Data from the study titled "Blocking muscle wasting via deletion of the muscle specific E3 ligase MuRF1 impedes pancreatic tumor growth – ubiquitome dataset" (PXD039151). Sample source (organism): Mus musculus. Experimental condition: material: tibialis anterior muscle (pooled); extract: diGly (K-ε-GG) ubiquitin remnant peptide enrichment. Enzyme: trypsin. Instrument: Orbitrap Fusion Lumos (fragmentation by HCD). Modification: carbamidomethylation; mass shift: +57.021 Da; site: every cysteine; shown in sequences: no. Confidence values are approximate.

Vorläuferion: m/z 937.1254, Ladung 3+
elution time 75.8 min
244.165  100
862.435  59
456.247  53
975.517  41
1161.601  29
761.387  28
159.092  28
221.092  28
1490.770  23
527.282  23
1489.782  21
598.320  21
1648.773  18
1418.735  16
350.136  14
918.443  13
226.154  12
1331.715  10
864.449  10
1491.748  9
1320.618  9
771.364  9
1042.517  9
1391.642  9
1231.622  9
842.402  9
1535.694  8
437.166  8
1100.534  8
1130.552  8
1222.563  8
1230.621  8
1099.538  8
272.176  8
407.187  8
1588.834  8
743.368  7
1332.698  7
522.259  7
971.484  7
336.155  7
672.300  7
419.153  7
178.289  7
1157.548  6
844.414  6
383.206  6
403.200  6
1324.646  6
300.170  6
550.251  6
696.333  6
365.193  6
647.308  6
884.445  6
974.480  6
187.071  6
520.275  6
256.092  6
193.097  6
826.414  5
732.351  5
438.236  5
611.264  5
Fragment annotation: 244.165 -> y2, 862.435 -> y8, 456.247 -> y4, 975.517 -> y9, 1161.601 -> y10, 761.387 -> y7, 159.092 -> immonium W, 221.092 -> b2, 527.282 -> y5, 1489.782 -> y14, 598.320 -> y6, 1648.773 -> b15, 1418.735 -> y13, 350.136 -> b3, 226.154 -> y2-H2O, 1331.715 -> y12, 1320.618 -> b11, 1391.642 -> b12, 1535.694 -> b14, 437.166 -> b4, 1130.552 -> y20++, 1230.621 -> y22++, 272.176 -> int. LW-CO, 1588.834 -> y15, 743.368 -> y7-H2O, 522.259 -> a5, 336.155 -> int. TYA, 419.153 -> b4-H2O, 844.414 -> y8-H2O, 403.200 -> int. YAAP, 300.170 -> int. LW, 550.251 -> b5, 696.333 -> b12++, 365.193 -> int. VQH, 974.480 -> b17++, 187.071 -> int. GE, 193.097 -> a2, 438.236 -> y4-H2O, 611.264 -> b10++
Interpretation: YGESLCFVQHVASGLWLTYAAPDPK
Probability: 99%
Also possible: none in contention
Modifications: only the fixed ones
Calculated mass: 2808.3581 Da
Error: -1.3 ppm
Explained intensity: 76%
Cleavages seen: 17 of 24
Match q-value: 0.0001
Protein: Ryanodine receptor 1 (Ryr1, E9PZQ0)
Residues: 342-366
Species: Mus musculus